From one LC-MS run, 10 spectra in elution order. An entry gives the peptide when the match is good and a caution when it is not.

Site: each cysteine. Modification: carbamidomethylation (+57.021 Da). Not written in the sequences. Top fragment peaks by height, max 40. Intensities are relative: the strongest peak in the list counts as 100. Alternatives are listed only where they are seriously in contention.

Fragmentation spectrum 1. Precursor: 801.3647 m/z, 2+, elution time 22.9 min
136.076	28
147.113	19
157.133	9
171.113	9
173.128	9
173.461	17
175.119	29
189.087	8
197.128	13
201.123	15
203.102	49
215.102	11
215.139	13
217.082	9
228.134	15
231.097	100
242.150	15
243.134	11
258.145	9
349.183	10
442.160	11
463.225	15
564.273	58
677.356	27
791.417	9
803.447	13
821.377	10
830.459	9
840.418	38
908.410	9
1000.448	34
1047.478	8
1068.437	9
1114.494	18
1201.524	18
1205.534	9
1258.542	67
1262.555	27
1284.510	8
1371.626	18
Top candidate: TEIGSNCYITNSSR (firm)
Modifications: only the fixed ones
Neutral mass: 1600.715 Da
Fragment ions: b2+ = 231.10, y11+ = 1258.54, y5+ = 564.27, a2+ = 203.10, y7+ = 840.42, y8+ = 1000.45, y1+ = 175.12, immonium Y = 136.08, y6+ = 677.36, y10+ = 1201.52, y9+ = 1114.49, y12+ = 1371.63, y4+ = 463.23, IT-H2O internal = 197.13, IT internal = 215.14, EI internal = 243.13, y3+ = 349.18, IG internal = 171.11, IGS internal = 258.15

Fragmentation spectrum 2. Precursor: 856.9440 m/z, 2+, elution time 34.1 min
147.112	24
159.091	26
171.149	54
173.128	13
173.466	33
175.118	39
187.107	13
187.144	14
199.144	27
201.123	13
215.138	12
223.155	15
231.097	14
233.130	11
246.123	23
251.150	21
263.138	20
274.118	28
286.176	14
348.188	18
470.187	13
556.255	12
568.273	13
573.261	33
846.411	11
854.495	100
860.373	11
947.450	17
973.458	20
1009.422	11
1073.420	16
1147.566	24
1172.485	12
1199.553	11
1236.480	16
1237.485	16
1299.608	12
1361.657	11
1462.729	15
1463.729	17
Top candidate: KVNADLVLATDPDADR (good)
Modifications: none
Neutral mass: 1711.873 Da
Fragment ions: y1+ = 175.12, y5+ = 573.26, y9+ = 973.46, y8+ = 860.37

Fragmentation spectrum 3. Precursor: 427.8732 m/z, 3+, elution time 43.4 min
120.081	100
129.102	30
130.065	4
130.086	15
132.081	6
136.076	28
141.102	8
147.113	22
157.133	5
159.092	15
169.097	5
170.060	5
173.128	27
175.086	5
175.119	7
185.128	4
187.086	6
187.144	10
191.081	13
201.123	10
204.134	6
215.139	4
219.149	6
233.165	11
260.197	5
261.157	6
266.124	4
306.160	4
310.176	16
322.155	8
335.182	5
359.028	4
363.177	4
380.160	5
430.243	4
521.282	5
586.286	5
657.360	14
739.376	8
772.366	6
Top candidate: FPAGHWFEYK (good)
Modifications: none
Neutral mass: 1280.598 Da
Fragment ions: immonium F = 120.08, y1-H2O+ = 129.10, immonium Y = 136.08, y1+ = 147.11, y2+ = 310.18, immonium W = 159.09, y1-NH3+ = 130.09, PA-CO internal = 141.10, y5+ = 772.37, y4+ = 586.29, PA internal = 169.10, PAGH internal = 363.18, AGH internal = 266.12

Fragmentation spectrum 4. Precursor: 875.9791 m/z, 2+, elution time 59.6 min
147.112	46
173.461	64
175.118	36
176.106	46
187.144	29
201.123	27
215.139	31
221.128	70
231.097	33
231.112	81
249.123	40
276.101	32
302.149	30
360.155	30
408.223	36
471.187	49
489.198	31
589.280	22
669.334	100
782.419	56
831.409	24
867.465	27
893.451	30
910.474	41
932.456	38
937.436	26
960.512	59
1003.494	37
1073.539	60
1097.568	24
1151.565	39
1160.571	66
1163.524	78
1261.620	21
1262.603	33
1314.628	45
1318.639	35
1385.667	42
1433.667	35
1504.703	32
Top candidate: QLDALLHPQFDAAALK (tentative)
Neutral mass: 1749.944 Da
Fragment ions: y9+ = 960.51, y1+ = 147.11, precursor-NH3++ = 867.47, y10+ = 1097.57, b11-NH3+ = 1261.62

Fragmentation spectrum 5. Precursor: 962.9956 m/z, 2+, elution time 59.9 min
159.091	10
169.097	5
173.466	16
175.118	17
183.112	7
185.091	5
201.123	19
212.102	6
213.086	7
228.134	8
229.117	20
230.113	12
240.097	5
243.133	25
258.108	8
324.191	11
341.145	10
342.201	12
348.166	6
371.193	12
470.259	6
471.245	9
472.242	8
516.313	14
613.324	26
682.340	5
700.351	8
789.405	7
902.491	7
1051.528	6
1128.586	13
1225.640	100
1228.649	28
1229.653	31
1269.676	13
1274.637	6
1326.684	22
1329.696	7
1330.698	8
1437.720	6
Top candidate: EVLEQTPPELSADIIDR (firm)
Modifications: none
Neutral mass: 1923.977 Da
Fragment ions: y11+ = 1225.64, y11++ = 613.32, LE internal = 243.13, y12+ = 1326.68, b2+ = 229.12, a2+ = 201.12, y1+ = 175.12, y4+ = 516.31, y10+ = 1128.59, QT internal = 230.11, LEQ internal = 371.19, b3+ = 342.20, b3-H2O+ = 324.19, b4+ = 471.25, EQ internal = 258.11, b6+ = 700.35, LEQT internal = 472.24, y7+ = 789.41, y8+ = 902.49, y13-NH3+ = 1437.72, VLEQ internal = 470.26, QT-H2O internal = 212.10, b6-H2O+ = 682.34, EQ-H2O internal = 240.10

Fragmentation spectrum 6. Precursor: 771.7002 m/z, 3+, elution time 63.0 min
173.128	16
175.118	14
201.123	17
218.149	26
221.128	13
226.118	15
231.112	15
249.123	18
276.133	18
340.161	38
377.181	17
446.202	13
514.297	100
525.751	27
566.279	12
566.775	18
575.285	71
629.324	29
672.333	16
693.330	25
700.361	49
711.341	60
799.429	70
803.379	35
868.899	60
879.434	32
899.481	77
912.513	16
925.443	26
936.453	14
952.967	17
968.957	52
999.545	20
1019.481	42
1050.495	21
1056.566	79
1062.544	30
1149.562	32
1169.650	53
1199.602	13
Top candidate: AGFTSIMFDGSHYPIEENVAK (firm)
Modifications: none
Neutral mass: 2312.079 Da
Fragment ions: y8+ = 899.48, y15++ = 868.90, y17++ = 968.96, y18++ = 1019.48, y14++ = 803.38, y9+ = 1062.54, y2+ = 218.15, y16++ = 925.44, b3+ = 276.13, y2-NH3+ = 201.12, b4+ = 377.18, y12++ = 672.33, b5-H2O+ = 446.20, y10+ = 1199.60

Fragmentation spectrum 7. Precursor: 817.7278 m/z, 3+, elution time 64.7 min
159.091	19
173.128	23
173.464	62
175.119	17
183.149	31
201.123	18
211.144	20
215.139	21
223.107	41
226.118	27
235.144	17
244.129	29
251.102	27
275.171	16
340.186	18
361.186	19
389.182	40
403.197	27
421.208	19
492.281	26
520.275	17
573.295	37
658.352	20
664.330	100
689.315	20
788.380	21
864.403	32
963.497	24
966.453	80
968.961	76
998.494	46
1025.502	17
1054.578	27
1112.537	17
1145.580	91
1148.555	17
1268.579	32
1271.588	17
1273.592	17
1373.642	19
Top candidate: GVSYLPIEGYEVHLDDPEYQK (tentative)
Neutral mass: 2450.162 Da
Fragment ions: y5+ = 664.33, y16++ = 966.45, b4-H2O+ = 389.18, b3+ = 244.13, b3-H2O+ = 226.12, a5+ = 492.28, PIEGYE internal = 689.32, y3-NH3+ = 421.21, PIE internal = 340.19, b5+ = 520.28, y2+ = 275.17

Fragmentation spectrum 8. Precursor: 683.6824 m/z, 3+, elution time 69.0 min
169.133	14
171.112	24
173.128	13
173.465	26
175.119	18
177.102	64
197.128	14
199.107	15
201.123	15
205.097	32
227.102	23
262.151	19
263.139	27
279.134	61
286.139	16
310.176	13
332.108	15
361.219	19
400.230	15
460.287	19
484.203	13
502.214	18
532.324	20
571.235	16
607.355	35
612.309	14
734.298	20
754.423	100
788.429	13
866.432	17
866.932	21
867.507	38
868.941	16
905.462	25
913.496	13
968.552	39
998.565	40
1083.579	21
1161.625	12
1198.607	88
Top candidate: GFLPESGAEYPLDIHLYK (tentative); or GFLPESGAEYPLDIHIYK (tentative)
Mass alone cannot separate the I and L versions.
Neutral mass: 2048.025 Da
Fragment ions (best match): a2+ = 177.10, y8+ = 998.57, b2+ = 205.10, y15++ isotope = 866.93, y15++ = 866.43, y2+ = 310.18, y6+ = 788.43, y9+ = 1161.63

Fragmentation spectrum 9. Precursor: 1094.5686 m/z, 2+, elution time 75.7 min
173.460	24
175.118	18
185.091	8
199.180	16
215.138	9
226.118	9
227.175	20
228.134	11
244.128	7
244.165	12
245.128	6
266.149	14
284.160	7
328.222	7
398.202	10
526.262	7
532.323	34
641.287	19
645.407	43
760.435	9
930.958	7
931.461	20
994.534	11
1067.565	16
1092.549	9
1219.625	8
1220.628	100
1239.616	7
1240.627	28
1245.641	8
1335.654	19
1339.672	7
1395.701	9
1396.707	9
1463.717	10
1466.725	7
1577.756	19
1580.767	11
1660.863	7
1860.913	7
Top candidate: LLTPSVNQDPESFDLPFIR (firm)
Modifications: none
Neutral mass: 2187.123 Da
Fragment ions: y10+ = 1220.63, y5+ = 645.41, y4+ = 532.32, b2+ = 227.18, y13+ = 1577.76, PSVNQD internal = 641.29, y11+ = 1335.65, y1+ = 175.12, a2+ = 199.18, PSV-H2O internal = 266.15, y8+ = 994.53, PSVN internal = 398.20, y12+ = 1463.72, LT internal = 215.14, y6+ = 760.44, PS internal = 185.09, PSV internal = 284.16, y16++ = 930.96, y16+ = 1860.91, PSVNQ internal = 526.26, b3+ = 328.22, PF internal = 245.13

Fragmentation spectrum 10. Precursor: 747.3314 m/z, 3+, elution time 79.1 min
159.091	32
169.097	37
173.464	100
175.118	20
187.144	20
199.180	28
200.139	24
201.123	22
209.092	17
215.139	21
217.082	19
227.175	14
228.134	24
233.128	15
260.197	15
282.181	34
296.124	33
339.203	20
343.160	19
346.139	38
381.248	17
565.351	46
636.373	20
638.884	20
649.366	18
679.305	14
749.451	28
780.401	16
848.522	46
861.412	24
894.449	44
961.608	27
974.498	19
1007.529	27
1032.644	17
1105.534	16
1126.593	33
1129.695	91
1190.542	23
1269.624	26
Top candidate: CDMVDDEELLELVDM(ox)EIR (tentative)
Neutral mass: 2238.972 Da
Fragment ions: y1+ = 175.12, y5+ = 679.31

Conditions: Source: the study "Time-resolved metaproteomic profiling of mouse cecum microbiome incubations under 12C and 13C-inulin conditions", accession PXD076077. Peptides were generated by digestion with trypsin. The measurements used Orbitrap Fusion as the mass spectrometer and HCD for fragmentation.